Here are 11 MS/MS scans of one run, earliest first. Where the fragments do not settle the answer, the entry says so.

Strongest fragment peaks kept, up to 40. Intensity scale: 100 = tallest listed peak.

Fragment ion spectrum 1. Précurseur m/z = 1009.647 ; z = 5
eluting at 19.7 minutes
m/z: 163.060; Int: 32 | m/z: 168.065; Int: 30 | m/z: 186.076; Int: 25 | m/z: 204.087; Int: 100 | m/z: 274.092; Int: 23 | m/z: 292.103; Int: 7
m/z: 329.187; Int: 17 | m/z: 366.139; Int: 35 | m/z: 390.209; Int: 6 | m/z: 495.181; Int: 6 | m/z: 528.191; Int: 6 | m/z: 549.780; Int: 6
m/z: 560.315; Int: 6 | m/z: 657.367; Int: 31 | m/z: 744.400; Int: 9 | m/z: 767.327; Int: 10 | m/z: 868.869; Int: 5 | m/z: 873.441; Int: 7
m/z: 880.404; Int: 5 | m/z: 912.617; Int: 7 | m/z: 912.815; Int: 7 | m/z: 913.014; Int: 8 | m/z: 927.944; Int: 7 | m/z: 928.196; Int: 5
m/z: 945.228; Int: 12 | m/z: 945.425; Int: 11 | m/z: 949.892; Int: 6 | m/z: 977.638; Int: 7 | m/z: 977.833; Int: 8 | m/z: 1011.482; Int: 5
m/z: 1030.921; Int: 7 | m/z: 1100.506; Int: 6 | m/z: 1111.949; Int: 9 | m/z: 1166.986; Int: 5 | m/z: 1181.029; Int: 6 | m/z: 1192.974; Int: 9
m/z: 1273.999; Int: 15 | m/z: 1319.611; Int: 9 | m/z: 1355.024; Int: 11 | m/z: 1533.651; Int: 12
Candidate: no reliable match

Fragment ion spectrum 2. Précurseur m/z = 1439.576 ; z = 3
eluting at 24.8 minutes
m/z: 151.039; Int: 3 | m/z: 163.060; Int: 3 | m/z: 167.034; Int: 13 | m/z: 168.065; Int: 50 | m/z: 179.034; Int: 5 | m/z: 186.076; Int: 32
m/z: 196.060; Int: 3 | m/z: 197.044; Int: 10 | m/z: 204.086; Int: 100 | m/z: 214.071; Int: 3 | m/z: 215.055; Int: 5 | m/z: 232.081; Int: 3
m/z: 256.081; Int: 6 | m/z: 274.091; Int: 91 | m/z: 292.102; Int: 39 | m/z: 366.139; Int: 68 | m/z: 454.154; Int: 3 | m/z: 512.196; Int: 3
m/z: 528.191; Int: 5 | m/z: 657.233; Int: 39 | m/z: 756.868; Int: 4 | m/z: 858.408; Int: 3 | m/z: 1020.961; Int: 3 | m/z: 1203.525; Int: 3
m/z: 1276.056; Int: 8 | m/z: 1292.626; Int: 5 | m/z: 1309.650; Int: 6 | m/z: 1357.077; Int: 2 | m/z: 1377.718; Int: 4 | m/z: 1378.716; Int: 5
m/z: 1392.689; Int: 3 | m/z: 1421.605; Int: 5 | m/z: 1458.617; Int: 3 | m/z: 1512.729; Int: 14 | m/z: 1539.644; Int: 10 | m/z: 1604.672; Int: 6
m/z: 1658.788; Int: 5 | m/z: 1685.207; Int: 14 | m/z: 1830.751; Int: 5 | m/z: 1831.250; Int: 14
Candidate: unknown

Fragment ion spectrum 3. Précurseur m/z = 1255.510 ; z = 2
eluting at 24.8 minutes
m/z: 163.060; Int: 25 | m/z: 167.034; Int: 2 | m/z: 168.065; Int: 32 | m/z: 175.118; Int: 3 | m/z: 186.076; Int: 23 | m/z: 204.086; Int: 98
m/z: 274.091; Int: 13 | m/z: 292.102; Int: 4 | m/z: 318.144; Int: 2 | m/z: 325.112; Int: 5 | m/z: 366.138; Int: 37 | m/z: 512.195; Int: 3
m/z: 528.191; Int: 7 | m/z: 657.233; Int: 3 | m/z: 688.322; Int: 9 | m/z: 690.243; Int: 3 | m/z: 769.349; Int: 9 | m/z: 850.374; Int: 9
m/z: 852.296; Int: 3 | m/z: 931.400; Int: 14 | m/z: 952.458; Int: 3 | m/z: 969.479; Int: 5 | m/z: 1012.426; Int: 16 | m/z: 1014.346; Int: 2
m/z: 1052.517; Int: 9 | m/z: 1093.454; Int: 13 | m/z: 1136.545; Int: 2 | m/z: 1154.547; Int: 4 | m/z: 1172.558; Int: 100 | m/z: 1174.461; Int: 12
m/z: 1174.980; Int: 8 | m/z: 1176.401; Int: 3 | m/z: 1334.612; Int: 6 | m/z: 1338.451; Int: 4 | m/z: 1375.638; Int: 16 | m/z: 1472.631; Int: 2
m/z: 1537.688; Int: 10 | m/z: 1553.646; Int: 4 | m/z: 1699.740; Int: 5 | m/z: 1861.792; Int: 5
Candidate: none found

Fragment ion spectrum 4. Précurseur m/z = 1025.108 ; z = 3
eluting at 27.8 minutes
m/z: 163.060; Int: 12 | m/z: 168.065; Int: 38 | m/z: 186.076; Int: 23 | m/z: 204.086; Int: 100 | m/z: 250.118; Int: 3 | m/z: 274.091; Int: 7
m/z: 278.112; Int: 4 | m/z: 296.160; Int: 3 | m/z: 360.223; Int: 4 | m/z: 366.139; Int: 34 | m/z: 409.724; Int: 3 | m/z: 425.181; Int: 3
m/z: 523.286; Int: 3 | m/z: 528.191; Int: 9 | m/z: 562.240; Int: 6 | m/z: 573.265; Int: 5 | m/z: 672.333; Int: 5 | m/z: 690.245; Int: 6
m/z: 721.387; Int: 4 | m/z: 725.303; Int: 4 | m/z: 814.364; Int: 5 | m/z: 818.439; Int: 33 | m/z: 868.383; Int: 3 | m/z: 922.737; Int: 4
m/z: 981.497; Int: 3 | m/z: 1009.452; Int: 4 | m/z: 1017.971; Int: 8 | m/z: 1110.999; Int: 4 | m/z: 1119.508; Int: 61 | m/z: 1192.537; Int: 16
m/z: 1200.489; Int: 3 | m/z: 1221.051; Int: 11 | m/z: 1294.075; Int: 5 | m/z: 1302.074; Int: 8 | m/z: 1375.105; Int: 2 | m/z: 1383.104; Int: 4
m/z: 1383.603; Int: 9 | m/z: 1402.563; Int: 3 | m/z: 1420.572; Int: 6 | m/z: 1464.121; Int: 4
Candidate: NYFHYNQSYPPTYNVK plus an N-glycan near 1038 Da; its composition is open
How sure: 0.90
What each peak is: HexNAc-2H2O 168.07; HexNAc-H2O 186.08; HexNAc 204.09; a2 250.12; b2 278.11; int(PPT) 296.16; y3 360.22; HexHexNAc 366.14; y7^2 409.72; b3 425.18; y4 523.29; Hex2HexNAc 528.19; b4 562.24; int(PPTYN) 573.27; int(PPTYNV) 672.33; y6 721.39; b5 725.30; Y2^3 814.36; y7 818.44; Y3^3 868.38; y8 981.50; Y0^2 1017.97; Y1^2 1119.51; Y1+Fuc^2 1192.54; Y2^2 1221.05; Y2+Fuc^2 1294.08; Y3^2 1302.07; Y4^2 1383.10; Y4^2 13C 1383.60; Y5^2 1464.12

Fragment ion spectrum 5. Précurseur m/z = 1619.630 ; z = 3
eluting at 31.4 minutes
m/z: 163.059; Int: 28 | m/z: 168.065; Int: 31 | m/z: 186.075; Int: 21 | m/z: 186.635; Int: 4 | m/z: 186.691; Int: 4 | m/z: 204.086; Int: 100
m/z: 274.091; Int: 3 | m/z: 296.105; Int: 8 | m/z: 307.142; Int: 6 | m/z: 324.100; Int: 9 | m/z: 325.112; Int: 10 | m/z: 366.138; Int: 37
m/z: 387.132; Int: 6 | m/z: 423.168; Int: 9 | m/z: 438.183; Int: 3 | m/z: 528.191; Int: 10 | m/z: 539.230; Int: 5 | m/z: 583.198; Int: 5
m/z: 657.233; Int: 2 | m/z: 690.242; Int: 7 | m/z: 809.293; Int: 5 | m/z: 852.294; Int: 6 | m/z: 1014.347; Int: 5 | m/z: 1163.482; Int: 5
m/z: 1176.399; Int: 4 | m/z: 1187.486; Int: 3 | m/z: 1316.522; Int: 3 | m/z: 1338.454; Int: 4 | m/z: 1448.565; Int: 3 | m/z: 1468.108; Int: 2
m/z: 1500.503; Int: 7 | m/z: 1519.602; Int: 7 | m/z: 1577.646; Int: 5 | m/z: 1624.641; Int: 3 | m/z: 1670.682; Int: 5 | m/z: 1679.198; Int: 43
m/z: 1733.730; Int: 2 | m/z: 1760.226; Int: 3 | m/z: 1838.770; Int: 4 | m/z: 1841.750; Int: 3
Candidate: C[Carbamidomethyl]YVC[Carbamidomethyl]PEPTGVSDC[Carbamidomethyl]VTIATC[Carbamidomethyl]TTNETMC[Carbamidomethyl]K carrying about 1703 Da of N-glycan of unsettled composition
How sure: 0.90
What each peak is: HexNAc-2H2O 168.07; HexNAc-H2O 186.08; HexNAc 204.09; a2 296.11; y2 307.14; b2 324.10; HexHexNAc 366.14; int(C[Carbamidomethyl]PE) 387.13; b3 423.17; y3 438.18; Hex2HexNAc 528.19; y4 539.23; b4 583.20; b6 809.29; b10 1163.48; Y2^3 1187.49; y11 1316.52; Y0^2 1577.65; b14 1624.64; Y1^2 1679.20; b16 1838.77

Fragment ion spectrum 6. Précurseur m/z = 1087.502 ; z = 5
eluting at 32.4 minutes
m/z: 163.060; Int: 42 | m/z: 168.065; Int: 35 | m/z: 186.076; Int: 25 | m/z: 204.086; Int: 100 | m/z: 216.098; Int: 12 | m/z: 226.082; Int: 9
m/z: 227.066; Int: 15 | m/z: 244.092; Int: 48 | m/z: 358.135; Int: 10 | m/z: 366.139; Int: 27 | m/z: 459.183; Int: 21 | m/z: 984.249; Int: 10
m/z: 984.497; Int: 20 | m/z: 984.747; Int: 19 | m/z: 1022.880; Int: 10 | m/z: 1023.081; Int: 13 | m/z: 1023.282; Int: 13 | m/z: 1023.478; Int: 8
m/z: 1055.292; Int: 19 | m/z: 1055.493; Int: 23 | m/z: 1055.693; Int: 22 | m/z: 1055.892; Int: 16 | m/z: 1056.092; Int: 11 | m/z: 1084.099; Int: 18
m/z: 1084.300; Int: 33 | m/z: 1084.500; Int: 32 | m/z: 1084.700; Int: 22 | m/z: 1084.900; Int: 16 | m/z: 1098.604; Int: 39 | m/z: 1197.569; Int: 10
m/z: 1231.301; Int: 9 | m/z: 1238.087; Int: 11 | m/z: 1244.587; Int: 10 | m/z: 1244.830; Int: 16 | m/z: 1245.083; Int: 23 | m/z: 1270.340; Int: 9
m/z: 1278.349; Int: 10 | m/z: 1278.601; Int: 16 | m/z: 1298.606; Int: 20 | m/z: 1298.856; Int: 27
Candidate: unidentified

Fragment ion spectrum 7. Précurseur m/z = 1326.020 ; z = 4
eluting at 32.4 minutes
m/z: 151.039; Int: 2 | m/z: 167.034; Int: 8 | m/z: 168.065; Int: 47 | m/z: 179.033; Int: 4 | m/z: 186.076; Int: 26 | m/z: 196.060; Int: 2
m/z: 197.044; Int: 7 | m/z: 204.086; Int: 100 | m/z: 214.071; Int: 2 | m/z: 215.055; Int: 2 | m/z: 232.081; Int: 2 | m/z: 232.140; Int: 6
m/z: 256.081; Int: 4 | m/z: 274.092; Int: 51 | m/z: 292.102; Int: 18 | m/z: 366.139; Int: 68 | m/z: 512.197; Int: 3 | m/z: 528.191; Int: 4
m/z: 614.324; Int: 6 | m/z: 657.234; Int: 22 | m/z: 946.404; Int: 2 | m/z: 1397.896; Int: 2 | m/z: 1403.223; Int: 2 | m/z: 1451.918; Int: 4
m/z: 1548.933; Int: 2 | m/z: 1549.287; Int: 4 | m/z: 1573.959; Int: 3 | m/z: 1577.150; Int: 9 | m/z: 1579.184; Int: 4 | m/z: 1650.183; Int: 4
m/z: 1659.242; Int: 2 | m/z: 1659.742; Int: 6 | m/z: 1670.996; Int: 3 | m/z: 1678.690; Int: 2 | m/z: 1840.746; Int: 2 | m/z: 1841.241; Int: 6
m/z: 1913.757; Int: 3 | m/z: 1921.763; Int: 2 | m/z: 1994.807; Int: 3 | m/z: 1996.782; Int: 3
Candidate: unassigned

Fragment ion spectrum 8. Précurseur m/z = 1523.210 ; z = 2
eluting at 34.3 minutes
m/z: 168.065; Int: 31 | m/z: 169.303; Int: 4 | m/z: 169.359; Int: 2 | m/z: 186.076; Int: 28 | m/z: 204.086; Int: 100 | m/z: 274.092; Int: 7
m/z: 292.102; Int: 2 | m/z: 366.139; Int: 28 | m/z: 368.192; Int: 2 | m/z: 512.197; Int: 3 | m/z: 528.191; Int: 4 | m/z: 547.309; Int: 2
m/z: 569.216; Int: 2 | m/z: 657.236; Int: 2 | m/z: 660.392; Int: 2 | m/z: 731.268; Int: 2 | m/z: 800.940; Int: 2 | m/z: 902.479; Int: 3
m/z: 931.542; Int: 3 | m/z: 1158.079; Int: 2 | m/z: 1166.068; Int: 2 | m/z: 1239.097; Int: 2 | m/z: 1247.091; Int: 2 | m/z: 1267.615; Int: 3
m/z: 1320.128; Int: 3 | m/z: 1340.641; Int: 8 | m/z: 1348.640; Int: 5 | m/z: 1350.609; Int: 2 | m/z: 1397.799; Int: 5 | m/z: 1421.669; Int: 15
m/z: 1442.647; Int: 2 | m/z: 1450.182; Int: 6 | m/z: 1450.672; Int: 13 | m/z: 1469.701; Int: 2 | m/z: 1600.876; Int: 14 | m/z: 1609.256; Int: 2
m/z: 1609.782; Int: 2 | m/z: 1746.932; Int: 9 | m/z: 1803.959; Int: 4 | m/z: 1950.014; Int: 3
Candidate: VPGNVTAVLGETLK plus an N-glycan near 1648 Da; its composition is open
How sure: 0.90
What each peak is: HexNAc-2H2O 168.07; HexNAc-H2O 186.08; HexNAc 204.09; HexHexNAc 366.14; b4 368.19; HexHexNAcFuc 512.20; Hex2HexNAc 528.19; y5 547.31; y6 660.39; Y1^2 800.94; Y2^2 902.48; y9 931.54; Y0 1397.80; Y1 1600.88; Y1+Fuc 1746.93; Y2 1803.96; Y2+Fuc 1950.01

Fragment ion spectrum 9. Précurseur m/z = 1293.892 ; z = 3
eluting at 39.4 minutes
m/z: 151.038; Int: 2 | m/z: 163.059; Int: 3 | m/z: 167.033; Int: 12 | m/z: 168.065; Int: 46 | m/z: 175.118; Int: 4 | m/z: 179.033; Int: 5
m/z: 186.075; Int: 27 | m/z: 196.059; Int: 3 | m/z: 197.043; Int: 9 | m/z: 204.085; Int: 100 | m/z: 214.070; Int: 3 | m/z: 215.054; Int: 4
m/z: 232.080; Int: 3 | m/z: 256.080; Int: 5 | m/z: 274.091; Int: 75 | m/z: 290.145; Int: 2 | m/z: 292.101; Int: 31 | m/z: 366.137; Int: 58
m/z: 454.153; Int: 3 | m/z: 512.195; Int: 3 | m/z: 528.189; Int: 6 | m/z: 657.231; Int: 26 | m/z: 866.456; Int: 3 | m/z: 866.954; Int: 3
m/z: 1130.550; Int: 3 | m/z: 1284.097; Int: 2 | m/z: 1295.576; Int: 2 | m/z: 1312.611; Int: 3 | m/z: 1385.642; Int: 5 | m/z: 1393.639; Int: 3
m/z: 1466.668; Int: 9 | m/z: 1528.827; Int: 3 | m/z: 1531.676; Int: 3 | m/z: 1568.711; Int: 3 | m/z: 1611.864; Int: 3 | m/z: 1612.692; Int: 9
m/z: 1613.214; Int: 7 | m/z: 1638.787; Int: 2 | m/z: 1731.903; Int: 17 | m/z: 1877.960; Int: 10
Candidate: no reliable match

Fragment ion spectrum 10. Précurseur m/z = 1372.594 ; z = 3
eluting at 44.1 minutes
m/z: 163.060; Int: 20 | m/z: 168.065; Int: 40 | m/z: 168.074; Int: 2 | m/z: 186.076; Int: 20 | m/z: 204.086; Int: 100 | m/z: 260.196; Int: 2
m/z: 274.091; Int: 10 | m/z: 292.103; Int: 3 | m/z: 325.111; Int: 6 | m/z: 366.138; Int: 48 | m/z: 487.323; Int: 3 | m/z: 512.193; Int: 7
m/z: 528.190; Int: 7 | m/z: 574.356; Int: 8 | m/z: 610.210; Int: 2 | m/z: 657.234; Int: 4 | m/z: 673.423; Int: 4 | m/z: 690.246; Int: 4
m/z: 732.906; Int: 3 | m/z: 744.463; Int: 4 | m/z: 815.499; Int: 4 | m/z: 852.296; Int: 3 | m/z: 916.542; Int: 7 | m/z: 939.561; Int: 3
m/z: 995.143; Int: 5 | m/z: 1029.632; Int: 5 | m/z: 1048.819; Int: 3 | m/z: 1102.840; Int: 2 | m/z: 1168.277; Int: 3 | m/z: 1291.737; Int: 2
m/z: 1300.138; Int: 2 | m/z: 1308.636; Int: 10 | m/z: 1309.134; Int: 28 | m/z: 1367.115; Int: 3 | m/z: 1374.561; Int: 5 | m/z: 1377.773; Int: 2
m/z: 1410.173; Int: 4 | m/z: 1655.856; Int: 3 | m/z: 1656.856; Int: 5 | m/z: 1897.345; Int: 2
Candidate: QADNDTIDYSNFLTAAVSGGIIK plus an N-glycan near 1703 Da; its composition is open
How sure: 0.90
What each peak is: HexNAc-2H2O 168.07; HexNAc-H2O 186.08; HexNAc 204.09; y2 260.20; HexHexNAc 366.14; y5 487.32; Hex2HexNAc 528.19; y6 574.36; y7 673.42; y8 744.46; y9 815.50; y10 916.54; y11 1029.63; Y1^2 1308.64; Y1^2 13C 1309.13; y14 1377.77; Y2^2 1410.17; y16 1655.86; y16 13C 1656.86

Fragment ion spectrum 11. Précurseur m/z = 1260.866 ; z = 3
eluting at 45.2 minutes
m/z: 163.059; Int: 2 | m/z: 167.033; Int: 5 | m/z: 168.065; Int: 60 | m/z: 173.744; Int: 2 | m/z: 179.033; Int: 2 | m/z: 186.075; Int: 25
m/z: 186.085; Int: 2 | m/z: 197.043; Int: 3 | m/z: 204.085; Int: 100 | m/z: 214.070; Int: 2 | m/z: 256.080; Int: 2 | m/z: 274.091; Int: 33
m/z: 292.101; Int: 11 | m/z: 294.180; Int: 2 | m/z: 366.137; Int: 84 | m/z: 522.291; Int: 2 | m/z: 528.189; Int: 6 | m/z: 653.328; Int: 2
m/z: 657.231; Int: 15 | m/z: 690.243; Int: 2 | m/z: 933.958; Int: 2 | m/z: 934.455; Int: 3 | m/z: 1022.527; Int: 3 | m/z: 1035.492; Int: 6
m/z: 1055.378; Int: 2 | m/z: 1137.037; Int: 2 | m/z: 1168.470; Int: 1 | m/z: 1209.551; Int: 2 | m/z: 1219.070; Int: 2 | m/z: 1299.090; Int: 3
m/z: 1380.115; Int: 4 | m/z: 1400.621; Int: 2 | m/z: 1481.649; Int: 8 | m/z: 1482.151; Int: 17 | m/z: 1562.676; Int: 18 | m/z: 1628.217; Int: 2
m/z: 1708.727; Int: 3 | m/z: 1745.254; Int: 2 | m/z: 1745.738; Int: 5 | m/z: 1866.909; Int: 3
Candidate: LGAC[Carbamidomethyl]N[Glycan:HexNAc4Hex5NeuAc1]DTLQQLMEVFK
How sure: 0.90
Chemical formula: C153H250N26O79S2
What each peak is: HexNAc-2H2O 168.07; HexNAc-H2O 186.08; HexNAc 204.09; NeuAc-H2O 274.09; NeuAc 292.10; y2 294.18; HexHexNAc 366.14; y4 522.29; Hex2HexNAc 528.19; y5 653.33; HexHexNAcNeuAc 657.23; Y0^2 933.96; Y0^2 13C 934.46; y8 1022.53; Y1^2 1035.49; Y2^2 1137.04; Y4^2 1299.09; Y5^2 1380.12; Y0 1866.91

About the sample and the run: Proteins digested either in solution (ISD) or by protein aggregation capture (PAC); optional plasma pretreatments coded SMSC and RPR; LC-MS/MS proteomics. Digestion: trypsin. Fragmentation method: HCD.